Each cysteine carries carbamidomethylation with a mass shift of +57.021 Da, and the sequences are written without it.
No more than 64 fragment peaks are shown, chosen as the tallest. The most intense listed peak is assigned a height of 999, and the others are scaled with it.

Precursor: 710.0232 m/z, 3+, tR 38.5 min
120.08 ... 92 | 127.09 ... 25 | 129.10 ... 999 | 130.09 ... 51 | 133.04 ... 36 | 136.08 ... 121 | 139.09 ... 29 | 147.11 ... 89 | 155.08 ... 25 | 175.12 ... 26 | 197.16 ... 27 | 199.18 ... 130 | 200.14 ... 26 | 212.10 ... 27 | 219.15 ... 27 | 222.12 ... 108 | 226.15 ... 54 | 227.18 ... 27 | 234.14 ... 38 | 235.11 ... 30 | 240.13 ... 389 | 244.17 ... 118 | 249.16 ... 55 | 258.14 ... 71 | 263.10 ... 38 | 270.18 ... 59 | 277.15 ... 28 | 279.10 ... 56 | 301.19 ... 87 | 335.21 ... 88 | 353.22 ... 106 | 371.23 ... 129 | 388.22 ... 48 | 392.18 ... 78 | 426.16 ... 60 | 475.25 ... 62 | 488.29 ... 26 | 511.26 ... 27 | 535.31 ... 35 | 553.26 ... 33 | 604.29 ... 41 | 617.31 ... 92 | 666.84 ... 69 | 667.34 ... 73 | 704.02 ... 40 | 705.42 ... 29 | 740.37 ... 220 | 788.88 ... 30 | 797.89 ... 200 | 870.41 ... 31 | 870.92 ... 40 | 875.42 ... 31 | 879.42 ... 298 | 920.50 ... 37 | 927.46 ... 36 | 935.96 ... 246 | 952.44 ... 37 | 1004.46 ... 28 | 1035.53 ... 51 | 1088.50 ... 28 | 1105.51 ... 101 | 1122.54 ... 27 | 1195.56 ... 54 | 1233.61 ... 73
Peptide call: EKLYDFVKTERDESSGPK [near certain, 99%]
Modified residues: none
Formula: C93H146N24O33
Calculated monoisotopic mass: 2127.0484 Da
Share of listed intensity explained: 81%
Order not shown by the fragments: E1-K2, R11-D12
Peaks accounted for: y1 at 147.11 | y2 at 244.17 | y3 at 301.19 | y4 at 388.22 | y5 at 475.25 | y6 at 604.29 | y8 at 875.42 | y9 at 1004.46 | y10 at 1105.51 | y10^2 at 553.26 | y11 at 1233.61 | y11^2 at 617.31 | y12^2 at 666.84 | y13^2 at 740.37 | y14^2 at 797.89 | y15^2 at 879.42 | y16^2 at 935.96 | b2 at 258.14 | b3 at 371.23 | b14^2 at 870.92 | y1-H2O at 129.10 | y1-NH3 at 130.09 | y2-H2O at 226.15 | y14-H2O^2 at 788.88 | y15-H2O^2 at 870.41 | b2-H2O at 240.13 | b3-H2O at 353.22 | precursor-H2O^3 at 704.02 | internal GP-CO at 127.09 | internal GP at 155.08 | internal DF-CO at 235.11 | internal LY-CO at 249.16 | internal DF at 263.10 | internal LY at 277.15 | internal YD at 279.10 | internal LYD at 392.18 | internal YDF at 426.16 | imm F at 120.08 | imm Y at 136.08 | y12^2 isotope at 667.34

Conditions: The sample was sourced from Homo sapiens. Sample conditions: material: peripheral blood mononuclear cells; treatment: untreated control; extract: nuclear proteins; method: Q Exactive LC-MS/MS. enzyme=trypsin. Fragmentation: HCD.